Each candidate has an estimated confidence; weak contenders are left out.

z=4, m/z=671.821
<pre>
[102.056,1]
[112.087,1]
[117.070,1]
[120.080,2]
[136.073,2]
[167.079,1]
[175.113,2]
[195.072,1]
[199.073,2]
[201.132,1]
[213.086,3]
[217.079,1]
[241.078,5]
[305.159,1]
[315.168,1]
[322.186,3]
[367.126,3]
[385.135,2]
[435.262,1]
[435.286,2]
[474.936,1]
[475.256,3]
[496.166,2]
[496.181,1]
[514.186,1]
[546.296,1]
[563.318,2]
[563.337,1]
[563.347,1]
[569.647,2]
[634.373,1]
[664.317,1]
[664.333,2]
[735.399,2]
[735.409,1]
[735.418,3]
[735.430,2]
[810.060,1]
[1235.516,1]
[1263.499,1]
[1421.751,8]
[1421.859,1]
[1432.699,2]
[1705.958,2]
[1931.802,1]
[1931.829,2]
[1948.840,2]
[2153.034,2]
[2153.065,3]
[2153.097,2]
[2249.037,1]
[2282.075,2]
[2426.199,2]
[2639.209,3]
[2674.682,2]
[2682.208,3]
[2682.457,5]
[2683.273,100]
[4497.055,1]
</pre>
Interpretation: [Gln->pyro-Glu]-QEGSEYWDRETRSARDTAQIFR (99%)
Mods: cyclisation to pyroglutamate on the N-terminus
Formula: C114H170N36O40
Theoretical neutral mass: 2683.2375 Da
Explained intensity: 26%
Bond coverage: 11 of 21
Taxon: Homo sapiens
Ions assigned: {"imm(E)": 102.056, "imm(R-NH3)": 112.087, "imm(F)": 120.080, "imm(Y)": 136.073, "y1": 175.113, "a2": 213.086, "b2": 241.078, "y2-NH3": 305.159, "y2": 322.186, "b4-H2O": 367.126, "b4": 385.135, "y3": 435.262, "b5-H2O": 496.166, "b5": 514.186, "y4-NH3": 546.296, "y4": 563.337, "y14^3": 569.647, "y5": 634.373, "y6": 735.418, "b10": 1263.499, "y12": 1421.751, "b16-H2O": 1931.829, "y17-H2O": 2153.065, "y18-H2O": 2282.075, "y20-H2O": 2426.199}

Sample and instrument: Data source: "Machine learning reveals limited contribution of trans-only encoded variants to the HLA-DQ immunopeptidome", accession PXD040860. The sample derives from Homo sapiens. Experimental condition: run type: fraction series; strain: IHW09060; material: HLA-homozygous B lymphoblastoid cells; medium: RPMI with 15% fetal bovine serum and sodium pyruvate; extract: HLA-DQ-bound peptides (SPVL3 antibody affinity eluate); fraction: RP-HPLC fraction 21. Sample preparation did not include digestion with a protease. Spectra from TripleTOF 5600.